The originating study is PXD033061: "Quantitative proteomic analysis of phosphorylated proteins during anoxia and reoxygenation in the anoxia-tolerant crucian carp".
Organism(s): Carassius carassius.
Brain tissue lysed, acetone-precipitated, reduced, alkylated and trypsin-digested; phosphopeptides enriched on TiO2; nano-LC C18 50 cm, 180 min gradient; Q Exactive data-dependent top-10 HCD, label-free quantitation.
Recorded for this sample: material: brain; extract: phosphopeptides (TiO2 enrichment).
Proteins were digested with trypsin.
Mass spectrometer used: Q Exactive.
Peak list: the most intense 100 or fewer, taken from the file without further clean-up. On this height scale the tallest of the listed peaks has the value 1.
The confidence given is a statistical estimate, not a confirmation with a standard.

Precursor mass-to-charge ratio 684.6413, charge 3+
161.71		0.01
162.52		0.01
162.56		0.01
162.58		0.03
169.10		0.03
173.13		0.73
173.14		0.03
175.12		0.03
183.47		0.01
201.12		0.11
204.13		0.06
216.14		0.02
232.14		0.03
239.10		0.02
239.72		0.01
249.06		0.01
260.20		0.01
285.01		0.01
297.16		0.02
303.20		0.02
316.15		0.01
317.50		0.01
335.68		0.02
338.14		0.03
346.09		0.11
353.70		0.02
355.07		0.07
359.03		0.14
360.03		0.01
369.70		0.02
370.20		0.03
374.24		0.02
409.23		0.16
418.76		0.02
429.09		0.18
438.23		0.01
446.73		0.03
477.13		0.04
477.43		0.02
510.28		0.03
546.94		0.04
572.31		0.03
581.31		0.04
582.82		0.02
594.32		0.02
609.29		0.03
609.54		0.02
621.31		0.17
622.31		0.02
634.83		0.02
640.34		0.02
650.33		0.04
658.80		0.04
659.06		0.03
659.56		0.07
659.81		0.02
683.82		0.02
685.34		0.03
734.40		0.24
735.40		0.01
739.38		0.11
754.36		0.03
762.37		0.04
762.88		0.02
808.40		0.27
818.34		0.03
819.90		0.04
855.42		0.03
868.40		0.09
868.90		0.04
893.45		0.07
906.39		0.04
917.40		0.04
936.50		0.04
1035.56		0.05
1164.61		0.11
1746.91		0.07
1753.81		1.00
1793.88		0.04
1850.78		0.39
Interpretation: SIDDDMIEVKS(ph)GTATPHR - 98%
Mass error: -0.5 ppm; Bond coverage: 8 of 17; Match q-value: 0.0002; Residues whose order the peaks leave open: S1-I2, D4-K10, G12-T13, P16-H17
Matched peaks: 1753.81 y16-H3PO4; 173.13 a2; 808.40 y8-H3PO4; 409.23 y3; 346.09 int(DDD); 201.12 b2; 1164.61 y11-H3PO4; 739.38 y7; 1035.56 y10-H3PO4; 819.90 y15-H3PO4²⁺; 762.37 y14-H3PO4²⁺; 936.50 y9-H3PO4; 581.31 y5; 477.13 int(DDDM); 906.39 y8; 917.40 y16-H2O²⁺; 175.12 y1; 370.20 y7²⁺; 510.28 y4; 582.82 y11-H3PO4²⁺; 316.15 b3